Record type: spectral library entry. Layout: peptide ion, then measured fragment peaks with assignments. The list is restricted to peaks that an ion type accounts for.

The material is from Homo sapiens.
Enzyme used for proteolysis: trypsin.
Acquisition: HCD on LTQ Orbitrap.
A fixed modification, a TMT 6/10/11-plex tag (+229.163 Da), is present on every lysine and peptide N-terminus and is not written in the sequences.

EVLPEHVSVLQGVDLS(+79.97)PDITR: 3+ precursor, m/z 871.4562
467.764 : 100 = b6++
551.809 : 70 = b8-H2O++
601.337 : 53 = y5
560.813 : 52 = b8++
797.458 : 49 = b5
110.071 : 34 = imm H
517.299 : 30 = b7++
571.365 : 25 = b3
783.437 : 15 = y7-H3PO4
1054.551 : 14 = y10-H3PO4
389.252 : 13 = y3
666.890 : 11 = b10++
276.167 : 10 = y2
898.466 : 7 = y8-H3PO4
730.917 : 6 = b11++
364.161 : 6 = internal PEH
610.350 : 6 = b9++
769.469 : 6 = a5
934.520 : 5 = b6
458.281 : 5 = b2
237.135 : 4 = internal HV
Match confidence: 99%